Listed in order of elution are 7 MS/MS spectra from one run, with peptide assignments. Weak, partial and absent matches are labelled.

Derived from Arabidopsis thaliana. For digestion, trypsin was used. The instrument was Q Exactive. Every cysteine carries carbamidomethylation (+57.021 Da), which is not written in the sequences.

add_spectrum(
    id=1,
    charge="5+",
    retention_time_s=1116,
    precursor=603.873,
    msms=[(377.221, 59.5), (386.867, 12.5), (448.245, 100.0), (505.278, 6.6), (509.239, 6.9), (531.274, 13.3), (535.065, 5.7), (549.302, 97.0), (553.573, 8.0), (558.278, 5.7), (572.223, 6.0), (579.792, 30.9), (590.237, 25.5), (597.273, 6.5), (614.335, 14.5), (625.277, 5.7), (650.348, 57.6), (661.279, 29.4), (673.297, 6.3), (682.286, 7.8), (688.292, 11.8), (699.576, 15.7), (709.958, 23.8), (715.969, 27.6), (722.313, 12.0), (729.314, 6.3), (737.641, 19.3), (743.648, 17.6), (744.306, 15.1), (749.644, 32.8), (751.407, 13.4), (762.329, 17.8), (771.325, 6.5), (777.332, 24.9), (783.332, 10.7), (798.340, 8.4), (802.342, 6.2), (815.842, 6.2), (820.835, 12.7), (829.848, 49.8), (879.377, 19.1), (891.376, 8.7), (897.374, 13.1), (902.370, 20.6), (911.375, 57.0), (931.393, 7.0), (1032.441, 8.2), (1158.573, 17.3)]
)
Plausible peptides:
  HTFGM(ox)ATEEEDKEHYPGSTTTTTATTR | 0.90
Explained intensity: 59%
Bonds covered: 12 of 26
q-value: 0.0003
Measured neutral mass: 3014.329 Da
Matched peaks: 448.245 -> y4, 549.302 -> y5, 377.221 -> y3, 650.348 -> y6, 911.375 -> b15++, 829.848 -> b14++, 661.279 -> b6, 590.237 -> b5, 902.370 -> b15-H2O++, 762.329 -> b7, 744.306 -> b7-H2O, 751.407 -> y7, 820.835 -> b14-H2O++, 688.292 -> b18+++, 891.376 -> b8, 553.573 -> b14+++, 572.223 -> b5-H2O

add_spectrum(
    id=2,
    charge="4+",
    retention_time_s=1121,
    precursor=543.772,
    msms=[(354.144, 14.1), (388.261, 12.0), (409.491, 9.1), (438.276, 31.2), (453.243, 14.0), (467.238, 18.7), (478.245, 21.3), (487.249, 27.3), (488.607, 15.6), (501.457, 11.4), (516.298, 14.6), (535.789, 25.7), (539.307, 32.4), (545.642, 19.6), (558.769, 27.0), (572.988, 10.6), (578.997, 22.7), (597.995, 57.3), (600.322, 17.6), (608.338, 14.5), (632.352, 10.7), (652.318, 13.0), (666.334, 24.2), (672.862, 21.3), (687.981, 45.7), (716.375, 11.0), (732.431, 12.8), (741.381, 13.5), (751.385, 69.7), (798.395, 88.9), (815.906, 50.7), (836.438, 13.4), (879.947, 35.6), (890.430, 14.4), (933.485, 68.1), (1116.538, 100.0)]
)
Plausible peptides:
  AVENGAEAVSKPEDKEWGQK | 0.90
Explained intensity: 32%
Bonds covered: 6 of 19
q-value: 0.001
Measured neutral mass: 2171.059 Da
Matched peaks: 1116.538 -> y9, 751.385 -> y13++, 815.906 -> y14++, 879.947 -> y16++, 558.769 -> y9++, 666.334 -> y11++, 890.430 -> y7

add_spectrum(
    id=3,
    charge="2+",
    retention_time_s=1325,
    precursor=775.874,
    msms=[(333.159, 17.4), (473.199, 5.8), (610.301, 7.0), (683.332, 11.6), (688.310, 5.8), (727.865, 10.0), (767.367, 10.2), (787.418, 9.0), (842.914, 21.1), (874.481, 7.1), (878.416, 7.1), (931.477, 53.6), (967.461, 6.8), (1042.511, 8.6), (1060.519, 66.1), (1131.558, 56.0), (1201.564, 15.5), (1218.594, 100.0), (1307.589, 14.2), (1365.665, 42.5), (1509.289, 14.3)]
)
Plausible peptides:
  NAFSAEGSSNWRPK | 0.99
Explained intensity: 83%
Bonds covered: 7 of 13
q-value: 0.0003
Measured neutral mass: 1549.733 Da
Matched peaks: 1218.594 -> y11, 1060.519 -> y9, 1131.558 -> y10, 931.477 -> y8, 1365.665 -> y12, 333.159 -> b3, 1201.564 -> y11-NH3, 1307.589 -> b12, 683.332 -> y12++, 767.367 -> precursor-NH3++, 787.418 -> y6, 1042.511 -> y9-H2O

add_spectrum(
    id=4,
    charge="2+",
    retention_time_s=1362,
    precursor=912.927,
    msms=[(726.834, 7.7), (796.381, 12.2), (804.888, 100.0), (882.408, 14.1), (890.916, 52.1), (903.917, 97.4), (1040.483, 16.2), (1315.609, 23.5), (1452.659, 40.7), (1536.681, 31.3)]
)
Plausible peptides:
  TDRHFQFQSPYEGGR | 0.90
Explained intensity: 83%
Bonds covered: 5 of 14
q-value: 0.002
Protein's organism: Arabidopsis thaliana
Measured neutral mass: 1823.839 Da
Matched peaks: 804.888 -> y13++, 903.917 -> precursor-H2O++, 1452.659 -> y12, 1536.681 -> b12, 1315.609 -> y11, 1040.483 -> y9, 796.381 -> y13-NH3++, 726.834 -> y12++

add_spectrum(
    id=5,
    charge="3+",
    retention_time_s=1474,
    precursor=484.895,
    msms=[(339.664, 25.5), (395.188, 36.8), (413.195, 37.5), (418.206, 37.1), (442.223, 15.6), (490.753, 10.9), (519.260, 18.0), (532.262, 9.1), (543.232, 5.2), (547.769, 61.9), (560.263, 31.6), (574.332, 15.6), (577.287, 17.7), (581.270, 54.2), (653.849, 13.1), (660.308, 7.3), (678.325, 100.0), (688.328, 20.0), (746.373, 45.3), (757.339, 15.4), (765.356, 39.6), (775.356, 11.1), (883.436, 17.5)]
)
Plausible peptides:
  HFQFQSPYEGGR | 0.99
Explained intensity: 65%
Bonds covered: 6 of 11
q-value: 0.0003
Protein's organism: Arabidopsis thaliana
Measured neutral mass: 1451.663 Da
Matched peaks: 678.325 -> y6, 581.270 -> y5, 765.356 -> y7, 413.195 -> b3, 418.206 -> y4, 395.188 -> b3-H2O, 560.263 -> b4, 339.664 -> y6++, 688.328 -> b5, 757.339 -> b6-H2O, 775.356 -> b6, 660.308 -> y6-H2O, 543.232 -> b4-NH3

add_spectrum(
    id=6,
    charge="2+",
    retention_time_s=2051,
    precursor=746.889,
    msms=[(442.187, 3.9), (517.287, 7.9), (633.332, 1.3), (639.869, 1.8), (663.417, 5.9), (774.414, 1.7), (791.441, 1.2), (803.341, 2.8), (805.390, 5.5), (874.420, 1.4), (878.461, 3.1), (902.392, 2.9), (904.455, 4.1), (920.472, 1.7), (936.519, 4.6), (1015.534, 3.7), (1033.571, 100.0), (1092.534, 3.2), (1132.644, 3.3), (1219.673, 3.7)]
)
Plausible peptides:
  DASSVPGTDIVLYR | 0.50
  DSASVPGTDIVLYR | 0.40
More than one sequence is compatible with the scan.
Measured neutral mass: 1491.763 Da
Matched peaks for the first candidate: 1033.571 -> y9, 517.287 -> y9++, 663.417 -> y5, 936.519 -> y8, 1219.673 -> y11, 1132.644 -> y10

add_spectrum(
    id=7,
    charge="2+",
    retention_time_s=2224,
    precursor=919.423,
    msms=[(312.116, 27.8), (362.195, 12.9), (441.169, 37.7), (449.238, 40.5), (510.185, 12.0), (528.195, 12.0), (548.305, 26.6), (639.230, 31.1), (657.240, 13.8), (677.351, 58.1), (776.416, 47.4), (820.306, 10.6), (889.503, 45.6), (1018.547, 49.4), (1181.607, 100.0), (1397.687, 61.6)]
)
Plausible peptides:
  (pyro)-QEAESEYELVEVSTGGK | 0.99
Explained intensity: 98%
Bonds covered: 10 of 16
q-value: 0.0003
Measured neutral mass: 1836.831 Da
Matched peaks: 1181.607 -> y11, 1397.687 -> y13, 677.351 -> y7, 1018.547 -> y10, 776.416 -> y8, 889.503 -> y9, 449.238 -> y5, 441.169 -> b4, 639.230 -> b6-H2O, 312.116 -> b3, 548.305 -> y6, 657.240 -> b6, 528.195 -> b5, 510.185 -> b5-H2O, 820.306 -> b7